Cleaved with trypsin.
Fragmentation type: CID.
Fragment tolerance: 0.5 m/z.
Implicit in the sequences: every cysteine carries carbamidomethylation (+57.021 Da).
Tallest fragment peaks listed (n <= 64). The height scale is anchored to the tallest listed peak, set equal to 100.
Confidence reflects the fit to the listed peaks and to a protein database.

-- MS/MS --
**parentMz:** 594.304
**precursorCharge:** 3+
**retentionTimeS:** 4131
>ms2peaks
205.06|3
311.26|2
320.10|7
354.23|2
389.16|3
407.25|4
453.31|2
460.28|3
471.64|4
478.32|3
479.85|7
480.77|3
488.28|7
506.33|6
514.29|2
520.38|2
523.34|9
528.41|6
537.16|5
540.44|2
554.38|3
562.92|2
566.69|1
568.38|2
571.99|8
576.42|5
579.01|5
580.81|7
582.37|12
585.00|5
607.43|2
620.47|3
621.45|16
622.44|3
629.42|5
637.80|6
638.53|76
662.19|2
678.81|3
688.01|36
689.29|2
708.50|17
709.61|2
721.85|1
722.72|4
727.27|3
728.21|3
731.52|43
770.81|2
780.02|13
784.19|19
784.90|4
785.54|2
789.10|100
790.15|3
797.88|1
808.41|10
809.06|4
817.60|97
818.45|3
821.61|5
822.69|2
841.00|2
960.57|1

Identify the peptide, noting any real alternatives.
FGDSVTTDHISPAGAIGK[+8.0142]
Confidence in the match: confident

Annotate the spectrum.
  453.31 y5
  621.45 y7
  311.26 y7^2
  708.50 y8
  821.61 y9
  479.85 y10^2
  638.53 y13^2
  688.01 y14^2
  731.52 y15^2
  789.10 y16^2
  817.60 y17^2
  407.25 b4
  506.33 b5
  960.57 b9
  580.81 b11^2
  780.02 y16-H2O^2
  808.41 y17-H2O^2
  478.32 a5
  622.44 y7 iso1
  709.61 y8 iso1
  822.69 y9 iso1